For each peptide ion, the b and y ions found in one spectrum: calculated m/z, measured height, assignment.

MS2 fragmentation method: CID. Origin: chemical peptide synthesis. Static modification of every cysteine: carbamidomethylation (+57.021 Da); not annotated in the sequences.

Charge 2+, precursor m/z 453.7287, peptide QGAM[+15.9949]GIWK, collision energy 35
{333.1921, 100} y2
{503.2976, 76} y4
{147.1128, 26} y1
{361.1887, 12} y6(2+)
{650.3331, 9} y5
{760.3447, 8} b7
{721.3702, 6} y6
{325.6702, 6} y5(2+)
{389.6995, 5} y7(2+)
{778.3916, 5} y7
{574.2654, 4} b6
{257.1244, 2} b3
{404.1598, 2} b4
{186.0873, 2} b2
{461.1813, 1} b5

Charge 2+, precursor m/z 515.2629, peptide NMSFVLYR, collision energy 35
{784.4352, 100} y6
{246.0907, 29} b2
{697.4032, 29} y5
{550.3348, 20} y4
{451.2664, 17} y3
{338.1823, 14} y2
{333.1227, 8} b3
{579.2595, 7} b5
{692.3436, 6} b6
{458.2415, 5} y7(2+)
{480.1911, 3} b4
{855.4069, 2} b7
{175.1190, 2} y1
{392.7213, 1} y6(2+)
{915.4757, 1} y7
{349.2052, 1} y5(2+)

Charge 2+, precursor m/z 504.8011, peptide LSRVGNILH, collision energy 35
{853.5254, 100} b8
{808.4788, 70} y7
{404.7430, 34} y7(2+)
{156.0768, 31} y1
{740.4413, 24} b7
{496.2878, 21} y4
{269.1608, 9} y2
{201.1234, 9} b2
{357.2245, 8} b3
{627.3573, 5} b6
{652.3777, 4} y6
{448.2591, 3} y8(2+)
{553.3093, 2} y5
{382.2449, 2} y3
{370.7243, 2} b7(2+)
{456.2929, 1} b4
{427.2664, 1} b8(2+)
{513.3143, 1} b5
{895.5108, 1} y8
{277.1583, 1} y5(2+)
{314.1823, 1} b6(2+)
{257.1608, 1} b5(2+)

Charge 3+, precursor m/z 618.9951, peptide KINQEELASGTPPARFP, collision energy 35
{586.3013, 100} b11(2+)
{684.3828, 77} y6
{342.6950, 71} y6(2+)
{587.3300, 66} y5
{613.3304, 51} b5
{557.3062, 32} y11(2+)
{926.4942, 25} b8
{870.4574, 23} b16(2+)
{855.4570, 22} b7
{1171.5953, 19} b11
{796.9232, 18} b15(2+)
{428.2322, 12} b7(2+)
{1013.5262, 11} b9
{742.3730, 9} b6
{535.7775, 9} b10(2+)
{785.4304, 7} y7
{393.2189, 6} y7(2+)
{263.1390, 6} y2
{419.2401, 6} y3
{490.2773, 5} y4
{463.7507, 5} b8(2+)
{294.1686, 5} y5(2+)
{307.1689, 5} b5(2+)
{1070.5476, 5} b10
{686.3488, 4} y13(2+)
{842.4519, 4} y8
{507.2667, 4} b9(2+)
{863.9416, 4} y16(2+)
{500.7642, 4} y10(2+)
{371.6901, 3} b6(2+)
{242.1863, 3} b2
{718.8726, 3} b14(2+)
{356.2292, 3} b3
{750.3781, 2} y14(2+)
{484.2878, 2} b4
{210.1237, 1} y3(2+)
{807.3995, 1} y15(2+)
{929.4839, 1} y9
{683.3541, 1} b13(2+)
{634.8277, 1} b12(2+)
{1000.5211, 1} y10

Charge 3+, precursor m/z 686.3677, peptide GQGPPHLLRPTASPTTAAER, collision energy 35
{936.5079, 100} y18(2+)
{859.4708, 59} y16(2+)
{907.9972, 43} y17(2+)
{742.4150, 27} y14(2+)
{629.3309, 27} y12(2+)
{810.9445, 20} y15(2+)
{1101.5535, 14} y11
{745.3839, 13} y7
{656.8597, 10} b13(2+)
{478.7749, 9} b9(2+)
{800.4413, 8} b8
{648.3311, 8} y6
{832.4159, 7} y8
{574.2732, 6} b6
{613.3436, 6} b12(2+)
{941.9921, 6} b19(2+)
{551.2804, 5} y11(2+)
{956.5425, 5} b9
{877.4708, 5} b18(2+)
{841.9523, 4} b17(2+)
{577.8251, 4} b11(2+)
{547.2834, 4} y5
{452.2302, 4} y9(2+)
{903.4531, 4} y9
{373.1956, 3} y7(2+)
{375.1987, 2} y3
{446.2358, 2} y4
{1004.5007, 2} y10
{243.1088, 2} b3
{705.3860, 1} b14(2+)
{340.1616, 1} b4
{527.3013, 1} b10(2+)
{416.7116, 1} y8(2+)
{437.2143, 1} b5
{344.1823, 1} b7(2+)
{1225.6801, 1} b12
{304.1616, 1} y2
{1312.7120, 1} b13
{1154.6429, 1} b11
{1000.5372, 1} y19(2+)
{1053.5952, 1} b10
{274.1454, 1} y5(2+)
{1257.6545, 1} y12
{685.8730, 1} y13(2+)

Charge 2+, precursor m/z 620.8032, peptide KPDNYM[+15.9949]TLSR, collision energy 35
{556.7557, 100} y9(2+)
{1015.4513, 86} y8
{900.4244, 80} y7
{1112.5040, 77} y9
{226.1550, 38} b2
{341.1819, 37} b3
{786.3815, 21} y6
{1066.4874, 14} b9
{262.1510, 13} y2
{765.3236, 10} b6
{476.2827, 9} y4
{375.2350, 6} y3
{979.4553, 6} b8
{450.7158, 5} y7(2+)
{490.2313, 5} b8(2+)
{866.3713, 3} b7
{455.2249, 2} b4
{508.2293, 2} y8(2+)
{533.7473, 2} b9(2+)
{309.6477, 2} b5(2+)
{383.1654, 2} b6(2+)
{433.6893, 2} b7(2+)
{175.1190, 1} y1
{312.1627, 1} y5(2+)

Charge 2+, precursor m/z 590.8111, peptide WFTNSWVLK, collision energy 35
{847.4672, 100} y7
{334.1550, 23} b2
{746.4196, 12} y6
{994.5356, 11} y8
{260.1969, 10} y2
{1034.5094, 8} b8
{359.2653, 7} y3
{545.3446, 6} y4
{435.2027, 6} b3
{632.3766, 6} y5
{316.6920, 4} y5(2+)
{921.4254, 3} b7
{549.2456, 2} b4
{822.3569, 2} b6
{424.2372, 1} y7(2+)
{636.2776, 1} b5
{273.1759, 1} y4(2+)

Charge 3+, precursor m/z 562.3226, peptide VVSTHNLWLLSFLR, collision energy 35
{525.7902, 100} b9(2+)
{522.3035, 92} y4
{743.9119, 89} y12(2+)
{635.3875, 79} y5
{582.3322, 55} b10(2+)
{469.2481, 48} b8(2+)
{748.4716, 39} y6
{435.2714, 33} y3
{625.8482, 26} b11(2+)
{937.4890, 14} b8
{1050.5731, 13} b9
{318.1974, 12} y5(2+)
{374.7394, 11} y6(2+)
{751.4097, 9} b7
{467.7791, 8} y7(2+)
{199.1441, 6} b2
{755.9245, 6} b13(2+)
{288.2030, 6} y2
{524.2827, 5} b5
{524.3211, 5} y8(2+)
{793.4461, 5} y13(2+)
{934.5509, 4} y7
{376.2085, 3} b7(2+)
{700.3959, 3} y11(2+)
{699.3824, 3} b12(2+)
{649.8720, 1} y10(2+)
{175.1190, 1} y1
{638.3256, 1} b6
{319.6665, 1} b6(2+)
{286.1761, 1} b3
{1163.6571, 1} b10
{387.2238, 1} b4
{1047.6350, 1} y8
{261.6554, 1} y4(2+)
{1161.6779, 1} y9
{1397.7576, 1} b12
{218.1394, 1} y3(2+)

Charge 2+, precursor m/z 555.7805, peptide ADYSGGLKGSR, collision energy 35
{462.7485, 100} y9(2+)
{674.3944, 18} y7
{761.4265, 15} y8
{381.2169, 13} y8(2+)
{319.1725, 11} y3
{520.2620, 10} y10(2+)
{447.2674, 8} y4
{617.3729, 7} y6
{337.7008, 4} y7(2+)
{924.4897, 4} y9
{664.2937, 3} b7
{350.1347, 2} b3
{936.4421, 1} b10
{437.1667, 1} b4
{175.1190, 1} y1
{849.4101, 1} b9
{792.3887, 1} b8
{494.1881, 1} b5
{560.3515, 1} y5
{187.0713, 1} b2
{262.1510, 1} y2
{309.1901, 1} y6(2+)
{1039.5167, 1} y10
{396.6980, 1} b8(2+)
{468.7247, 1} b10(2+)
{280.6794, 1} y5(2+)

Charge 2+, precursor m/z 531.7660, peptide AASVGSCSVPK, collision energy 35
{734.3502, 100} y7
{244.1656, 62} y2
{460.7289, 57} y9(2+)
{819.3665, 52} b9
{677.3287, 19} y6
{920.4506, 13} y9
{833.4186, 13} y8
{329.1819, 9} b4
{590.2966, 8} y5
{343.2340, 7} y3
{230.1135, 6} b3
{417.2129, 5} y8(2+)
{386.2034, 4} b5
{430.2660, 4} y4
{720.2981, 4} b8
{496.2475, 3} y10(2+)
{473.2354, 3} b6
{916.4193, 2} b10
{633.2661, 2} b7
{367.6787, 1} y7(2+)
{339.1680, 1} y6(2+)
{991.4877, 1} y10

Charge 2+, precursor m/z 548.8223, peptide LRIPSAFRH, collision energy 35
{480.3293, 100} b4
{471.2876, 7} b8(2+)
{941.5679, 7} b8
{714.3682, 4} y6
{270.1924, 3} b2
{827.4523, 3} y7
{785.4669, 2} b7
{638.3984, 1} b6
{530.2834, 1} y4
{156.0768, 1} y1
{383.2765, 1} b3
{567.3613, 1} b5
{492.2803, 1} y8(2+)
{357.6877, 1} y6(2+)
{617.3154, 1} y5
{459.2463, 1} y3
{393.2371, 1} b7(2+)
{284.1843, 1} b5(2+)
{312.1779, 1} y2
{983.5533, 1} y8
{309.1613, 1} y5(2+)

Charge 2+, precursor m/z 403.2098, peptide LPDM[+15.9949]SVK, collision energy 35
{346.6678, 100} y6(2+)
{692.3284, 40} y6
{595.2756, 22} y5
{326.1711, 4} b3
{659.3069, 4} b6
{211.1441, 4} b2
{480.2487, 4} y4
{147.1128, 2} y1
{560.2385, 1} b5
{333.2133, 1} y3
{298.1414, 1} y5(2+)
{246.1812, 1} y2
{473.2065, 1} b4